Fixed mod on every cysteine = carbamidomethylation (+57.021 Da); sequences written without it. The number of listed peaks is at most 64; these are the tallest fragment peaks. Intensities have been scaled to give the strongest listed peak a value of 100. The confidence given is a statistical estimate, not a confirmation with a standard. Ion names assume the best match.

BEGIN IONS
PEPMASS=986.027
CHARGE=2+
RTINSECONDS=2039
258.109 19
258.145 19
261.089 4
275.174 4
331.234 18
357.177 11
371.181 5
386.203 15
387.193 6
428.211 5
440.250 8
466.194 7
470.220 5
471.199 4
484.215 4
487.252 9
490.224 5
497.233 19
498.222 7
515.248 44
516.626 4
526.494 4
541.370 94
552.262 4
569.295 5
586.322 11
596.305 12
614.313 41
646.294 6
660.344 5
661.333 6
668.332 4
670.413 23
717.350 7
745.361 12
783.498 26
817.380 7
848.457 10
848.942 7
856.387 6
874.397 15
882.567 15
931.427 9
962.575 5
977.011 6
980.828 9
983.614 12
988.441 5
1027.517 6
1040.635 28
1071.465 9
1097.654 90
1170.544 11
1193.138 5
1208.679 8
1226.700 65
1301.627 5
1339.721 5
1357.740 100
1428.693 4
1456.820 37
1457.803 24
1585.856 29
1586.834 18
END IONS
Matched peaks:
ion	m/z
y3 +IAK	331.23
y5 +PI	541.37
y6 +E	670.41
y7 +L	783.50
y8 +V	882.57
y9 +T	983.61
y10 +G	1040.64
y11 +G	1097.65
y12 +E	1226.70
y13 +M	1357.74
y14 +V	1456.82
y15 +E	1585.86
b3 +SGI	258.15
b4 +Q	386.20
b5 +E	515.25
b6 +V	614.31
b7 +M	745.36
b8 +E	874.40
b9 +G	931.43
b10 +G	988.44
y12-H2O	1208.68
y13-H2O	1339.72
y16-H2O^2+	848.46
y16-NH3^2+	848.94
b5-H2O	497.23
b5-NH3	498.22
b6-H2O	596.31
b8-H2O	856.39
b12-H2O	1170.54
a5	487.25
a6	586.32
int QE	258.11
int ME	261.09
int QEV	357.18
int GIQE	428.21
Candidates, best first: {"SGIQEVMEGGTVLEPIIAK": "99%"}
Modified residues: none
Intensity explained: 81%
Bond coverage: 13 of 18
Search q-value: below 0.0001
Taxon: Myxococcus xanthus
Residues whose order the peaks leave open: S1-I3, P15-I16, I17-K19

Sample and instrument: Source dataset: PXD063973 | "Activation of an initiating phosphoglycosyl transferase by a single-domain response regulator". This one is from Myxococcus xanthus DK 1622. Cleaved with trypsin. Acquisition details: instrument Orbitrap Exploris 480, fragmentation HCD.